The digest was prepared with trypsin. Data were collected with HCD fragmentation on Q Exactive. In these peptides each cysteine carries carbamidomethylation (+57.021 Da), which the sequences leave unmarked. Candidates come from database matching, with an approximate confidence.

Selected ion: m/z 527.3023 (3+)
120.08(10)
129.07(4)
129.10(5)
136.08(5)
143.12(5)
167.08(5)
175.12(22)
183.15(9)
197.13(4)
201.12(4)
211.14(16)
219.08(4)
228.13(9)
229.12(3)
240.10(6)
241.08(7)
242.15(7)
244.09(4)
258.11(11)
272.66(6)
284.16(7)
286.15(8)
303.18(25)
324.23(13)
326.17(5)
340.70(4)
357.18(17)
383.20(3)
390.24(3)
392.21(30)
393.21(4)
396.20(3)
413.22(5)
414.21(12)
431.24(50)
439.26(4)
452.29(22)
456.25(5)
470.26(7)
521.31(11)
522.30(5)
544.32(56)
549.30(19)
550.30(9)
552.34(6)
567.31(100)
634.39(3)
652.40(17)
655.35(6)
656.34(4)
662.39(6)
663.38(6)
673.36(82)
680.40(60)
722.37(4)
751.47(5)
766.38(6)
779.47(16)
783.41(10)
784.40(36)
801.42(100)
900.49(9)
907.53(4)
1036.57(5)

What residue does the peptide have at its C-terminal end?
Arginine, written R.

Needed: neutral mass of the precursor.
1578.885 Da [(m/z − 1.00728) × 3].

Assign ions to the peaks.
y1 at 175.12 | y2 at 303.18 | y3 at 431.24 | y4 at 544.32 | y4++ at 272.66 | y5 at 673.36 | y6 at 801.42 | y7 at 900.49 | b2 at 211.14 | b3 at 324.23 | b4 at 452.29 | b5 at 567.31 | b6 at 680.40 | b7 at 779.47 | b8 at 907.53 | b9 at 1036.57 | y2-NH3 at 286.15 | y3-H2O at 413.22 | y3-NH3 at 414.21 | y5-H2O at 655.35 | y6-H2O at 783.41 | y6-NH3 at 784.40 | y6-H2O++ at 392.21 | b5-H2O at 549.30 | b6-H2O at 662.39 | a2 at 183.15 | a6 at 652.40 | a7 at 751.47 | int(DL-CO) at 201.12 | int(VQ) at 228.13 | int(DL) at 229.12 | int(QE-H2O) at 240.10 | int(LQ) at 242.15 | int(QD) at 244.09 | int(QE) at 258.11 | int(LQD) at 357.18 | int(QDLV) at 456.25 | int(LLQD) at 470.26

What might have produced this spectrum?
1) PLLQDLVQELQQR (confidence 90%)

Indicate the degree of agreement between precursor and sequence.
Theoretical m/z = 527.2983, thus error = +7.7 ppm.

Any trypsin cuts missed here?
There are none.

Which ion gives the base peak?
m/z 567.31: b5, the first 5 residues (PLLQD), charge 1+.

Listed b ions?
b2, b3, b4, b5, b6, b7, b8 and b9.